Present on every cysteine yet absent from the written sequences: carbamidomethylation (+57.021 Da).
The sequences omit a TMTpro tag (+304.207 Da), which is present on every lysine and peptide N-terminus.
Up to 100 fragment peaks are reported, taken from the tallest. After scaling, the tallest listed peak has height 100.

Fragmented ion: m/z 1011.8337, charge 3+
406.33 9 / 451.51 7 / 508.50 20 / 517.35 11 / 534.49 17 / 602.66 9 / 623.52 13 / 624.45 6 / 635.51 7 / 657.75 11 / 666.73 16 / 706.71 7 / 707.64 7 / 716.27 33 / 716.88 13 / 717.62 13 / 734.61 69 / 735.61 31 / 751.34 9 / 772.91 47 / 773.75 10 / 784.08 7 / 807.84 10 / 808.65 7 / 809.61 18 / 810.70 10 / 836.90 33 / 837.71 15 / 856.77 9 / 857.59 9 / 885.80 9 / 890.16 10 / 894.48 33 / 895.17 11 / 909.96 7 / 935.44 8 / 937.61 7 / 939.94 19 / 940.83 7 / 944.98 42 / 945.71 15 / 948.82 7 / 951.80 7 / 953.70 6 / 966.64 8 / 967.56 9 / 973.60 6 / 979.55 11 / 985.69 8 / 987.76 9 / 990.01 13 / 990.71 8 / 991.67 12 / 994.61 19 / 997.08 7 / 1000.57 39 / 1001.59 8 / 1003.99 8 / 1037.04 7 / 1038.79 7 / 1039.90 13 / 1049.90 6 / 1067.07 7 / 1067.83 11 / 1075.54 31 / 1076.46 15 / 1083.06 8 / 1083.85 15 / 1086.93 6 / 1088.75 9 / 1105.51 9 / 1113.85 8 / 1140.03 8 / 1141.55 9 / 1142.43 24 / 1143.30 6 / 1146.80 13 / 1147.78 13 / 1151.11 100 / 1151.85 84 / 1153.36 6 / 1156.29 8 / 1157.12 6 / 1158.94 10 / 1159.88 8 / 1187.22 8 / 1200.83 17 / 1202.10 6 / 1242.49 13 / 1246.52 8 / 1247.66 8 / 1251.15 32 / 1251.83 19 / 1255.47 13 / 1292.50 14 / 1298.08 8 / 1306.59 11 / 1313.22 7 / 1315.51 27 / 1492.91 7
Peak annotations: no ion series assigned
Best match: unassigned
Precursor neutral mass: 3032.479 Da

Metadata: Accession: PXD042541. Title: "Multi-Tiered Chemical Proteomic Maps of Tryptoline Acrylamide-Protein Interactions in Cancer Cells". The material is from Homo sapiens. Human cancer cells treated with alkynylated stereoprobes; labelled proteins enriched and analysed by multiplexed chemoproteomic LC-MS/MS on Orbitrap Fusion/Eclipse. The sample: strain: Ramos; material: cells. For digestion, trypsin was used. Precursors were fragmented using CID. Low-resolution MS/MS; allow 0.5 m/z on fragment masses.